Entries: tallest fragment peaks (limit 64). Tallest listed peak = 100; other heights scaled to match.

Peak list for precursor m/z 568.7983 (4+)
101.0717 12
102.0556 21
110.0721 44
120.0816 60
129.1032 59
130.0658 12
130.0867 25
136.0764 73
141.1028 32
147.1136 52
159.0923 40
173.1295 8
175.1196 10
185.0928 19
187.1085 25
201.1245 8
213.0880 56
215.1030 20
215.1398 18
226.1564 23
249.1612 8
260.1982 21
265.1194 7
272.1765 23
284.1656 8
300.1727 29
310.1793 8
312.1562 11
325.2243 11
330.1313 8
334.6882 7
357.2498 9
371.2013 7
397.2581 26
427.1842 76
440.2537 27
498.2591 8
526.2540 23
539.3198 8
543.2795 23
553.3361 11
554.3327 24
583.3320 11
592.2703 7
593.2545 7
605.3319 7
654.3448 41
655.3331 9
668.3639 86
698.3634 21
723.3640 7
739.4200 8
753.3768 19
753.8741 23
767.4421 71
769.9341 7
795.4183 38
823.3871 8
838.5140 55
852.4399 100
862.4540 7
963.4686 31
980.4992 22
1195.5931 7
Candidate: PKVDIDVPDVDVQGPDWHLK
Probability: 99%
Could also be: none close
Modified residues: none
Molecular formula: C103H158N26O32
Monoisotopic mass: 2271.1535 Da
Intensity explained: 60%
Species: Homo sapiens
Measured neutral mass: 2271.164 Da
Fragment ions: 147.1136 y(1) | 260.1982 y(2) | 397.2581 y(3) | 583.3320 y(4) | 698.3634 y(5) | 795.4183 y(6) | 852.4399 y(7) | 980.4992 y(8) | 753.3768 y(13)++ | 226.1564 b(2) | 325.2243 b(3) | 440.2537 b(4) | 553.3361 b(5) | 668.3639 b(6) | 334.6882 b(6)++ | 129.1032 y(1)-H2O | 130.0867 y(1)-NH3 | 963.4686 y(8)-NH3 | 185.0928 internal PD-CO | 187.1085 internal VD-CO | 213.0880 internal PD | 215.1030 internal VD | 312.1562 internal DVP | 330.1313 internal DVD | 427.1842 internal DVPD | 526.2540 internal PDVDV | 101.0717 imm Q | 110.0721 imm H | 159.0923 imm W | 753.8741 y(13)++ isotope

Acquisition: The sample originates from Homo sapiens. The sample: strain: HMEC; material: cell line. Fragmentation mode: HCD.